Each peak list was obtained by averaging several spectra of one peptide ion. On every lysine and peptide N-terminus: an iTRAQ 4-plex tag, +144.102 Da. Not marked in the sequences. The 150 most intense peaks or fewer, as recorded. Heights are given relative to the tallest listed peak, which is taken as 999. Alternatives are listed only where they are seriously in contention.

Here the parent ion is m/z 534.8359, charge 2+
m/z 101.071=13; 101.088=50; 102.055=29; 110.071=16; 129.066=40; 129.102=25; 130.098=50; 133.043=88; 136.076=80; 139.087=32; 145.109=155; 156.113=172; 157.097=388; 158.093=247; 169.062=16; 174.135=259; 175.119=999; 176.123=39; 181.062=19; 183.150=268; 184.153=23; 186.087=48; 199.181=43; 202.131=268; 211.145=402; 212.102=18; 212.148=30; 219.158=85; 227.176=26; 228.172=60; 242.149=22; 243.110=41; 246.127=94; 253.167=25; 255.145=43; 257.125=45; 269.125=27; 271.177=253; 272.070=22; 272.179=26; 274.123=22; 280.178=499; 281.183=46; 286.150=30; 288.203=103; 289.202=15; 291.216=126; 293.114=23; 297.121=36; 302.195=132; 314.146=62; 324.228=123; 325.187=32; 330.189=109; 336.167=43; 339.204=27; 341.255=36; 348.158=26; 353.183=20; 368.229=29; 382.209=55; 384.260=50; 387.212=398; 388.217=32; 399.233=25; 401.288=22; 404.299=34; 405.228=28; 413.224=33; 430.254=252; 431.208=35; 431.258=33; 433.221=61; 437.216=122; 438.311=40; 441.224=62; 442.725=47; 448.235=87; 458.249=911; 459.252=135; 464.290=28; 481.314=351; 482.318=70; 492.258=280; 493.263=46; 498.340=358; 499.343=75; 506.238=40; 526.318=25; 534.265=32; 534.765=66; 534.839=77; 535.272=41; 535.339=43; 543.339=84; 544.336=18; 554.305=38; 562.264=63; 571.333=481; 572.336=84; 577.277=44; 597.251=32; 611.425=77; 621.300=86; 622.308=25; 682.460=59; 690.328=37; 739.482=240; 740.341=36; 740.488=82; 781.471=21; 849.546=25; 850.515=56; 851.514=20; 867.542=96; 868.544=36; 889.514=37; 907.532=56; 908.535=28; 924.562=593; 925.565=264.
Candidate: GQGAIPLIR [near certain, 99%]
Modified residues: only the fixed ones; Molecular formula: C45[13C]3H85N14[15N]O12; Bond coverage: 8 of 8; Source protein: Photosystem I assembly protein Ycf4 (ycf4, P56788); Position in protein: 148-156
Peak identities: 101.07 -> immonium Q | 129.07 -> internal-GA | 145.11 -> whole tag | 158.09 -> y1-NH3 | 174.14 -> a1 | 175.12 -> y1 | 176.12 -> y1 13C | 183.15 -> internal-IP-CO | 184.15 -> internal-IP-CO 13C | 186.09 -> internal-QG | 199.18 -> internal-LI-CO | 202.13 -> b1 | 211.15 -> internal-IP | 212.15 -> internal-IP 13C | 227.18 -> internal-LI | 242.15 -> internal-GAI | 257.13 -> internal-QGA | 271.18 -> y2-NH3 | 272.18 -> y2-NH3 13C | 288.20 -> y2 | 289.20 -> y2 13C | 302.20 -> a2 | 324.23 -> internal-IPL | 330.19 -> b2 | 339.20 -> internal-GAIP | 384.26 -> y3-NH3 | 387.21 -> b3 | 388.22 -> b3 13C | 401.29 -> y3 | 430.25 -> a4 | 431.26 -> a4 13C | 441.22 -> b4-NH3 | 458.25 -> b4 | 459.25 -> b4 13C | 481.31 -> y4-NH3 | 482.32 -> y4-NH3 13C | 498.34 -> y4 | 499.34 -> y4 13C | 526.32 -> prec-NH3++ | 534.84 -> prec++ | 535.34 -> prec++ 13C | 543.34 -> a5 | 544.34 -> a5 13C | 554.31 -> b5-NH3 | 571.33 -> b5 | 572.34 -> b5 13C | 611.43 -> y5 | 682.46 -> y6 | 739.48 -> y7 | 740.49 -> y7 13C | 781.47 -> b7 | 850.52 -> y8-NH3 | 851.51 -> y8-NH3 13C | 867.54 -> y8 | 868.54 -> y8 13C

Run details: The material is from Arabidopsis thaliana. For these spectra the fragmentation method was HCD.